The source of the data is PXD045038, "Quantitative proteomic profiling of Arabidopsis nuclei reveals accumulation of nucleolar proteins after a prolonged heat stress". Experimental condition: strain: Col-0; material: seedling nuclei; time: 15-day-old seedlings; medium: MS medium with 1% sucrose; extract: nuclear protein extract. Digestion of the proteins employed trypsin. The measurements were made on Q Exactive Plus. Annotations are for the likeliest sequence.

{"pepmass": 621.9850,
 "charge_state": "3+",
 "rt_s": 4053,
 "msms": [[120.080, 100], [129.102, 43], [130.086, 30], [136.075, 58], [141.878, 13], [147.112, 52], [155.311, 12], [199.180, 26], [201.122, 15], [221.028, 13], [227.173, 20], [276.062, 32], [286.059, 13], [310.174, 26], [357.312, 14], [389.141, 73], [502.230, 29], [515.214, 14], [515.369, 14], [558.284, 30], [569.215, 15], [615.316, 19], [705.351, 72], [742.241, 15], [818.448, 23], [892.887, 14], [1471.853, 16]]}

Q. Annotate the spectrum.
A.
- y1 +K, 147.112
- y2 +Y, 310.174
- y4 +TF, 558.284
- y5 +F, 705.351
- y6 +I, 818.448
- b2 +C[+57.0215]D, 276.062
- b3 +I, 389.141
- b4 +L, 502.230
- b5 +L, 615.316
- y1-H2O, 129.102
- y1-NH3, 130.086
- internal-IL-CO, 199.180
- internal-IL, 227.173
- immonium F, 120.080
- immonium Y, 136.075

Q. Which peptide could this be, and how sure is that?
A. C[+57.0215]DILLLGGGM[+15.9949]IFTFYK
Match confidence: 0.99

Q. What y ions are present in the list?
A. y1, y2, y4, y5 and y6.

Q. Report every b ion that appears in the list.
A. b2, b3, b4 and b5.

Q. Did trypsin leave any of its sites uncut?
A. Missed sites: 0.